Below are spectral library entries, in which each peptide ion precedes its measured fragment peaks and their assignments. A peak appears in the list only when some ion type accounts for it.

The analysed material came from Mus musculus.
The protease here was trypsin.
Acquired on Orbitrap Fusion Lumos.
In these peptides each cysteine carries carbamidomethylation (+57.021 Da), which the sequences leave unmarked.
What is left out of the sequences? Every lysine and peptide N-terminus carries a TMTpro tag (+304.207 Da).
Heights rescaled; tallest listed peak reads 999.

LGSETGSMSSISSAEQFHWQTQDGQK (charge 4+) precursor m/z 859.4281
102.055	167	imm(E)
104.053	554	imm(M)
110.072	324	imm(H)
305.216	282	tag ion
418.300	287	b1
451.322	706	y1
475.323	166	b2
562.355	356	b3
636.403	605	y3
691.396	999	b4
751.432	296	y4
792.446	438	b5
849.466	519	b6
879.491	190	y5
908.508	156	a7
918.487	862	b7-H2O
936.500	963	b7
980.534	245	y6
1041.006	190	y15^2+
1067.540	154	b8
1108.598	224	y7
1223.598	312	b10-H2O
1294.685	193	y8
Estimated confidence: confident

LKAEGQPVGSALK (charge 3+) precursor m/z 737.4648
169.134	237	PV-CO internal
197.130	98	PV internal
305.215	299	tag ion
418.302	212	b1
451.322	675	y1
525.847	197	b4^2+
554.356	208	b5^2+
564.406	297	y2
618.387	999	b6^2+
635.447	184	y3
666.918	138	b7^2+
716.450	125	b8^2+
722.475	168	y4
779.497	689	y5
850.614	106	b2
878.559	143	y6
975.619	508	y7
1050.682	94	b4
1107.718	104	b5
1235.766	210	b6
Estimated confidence: confident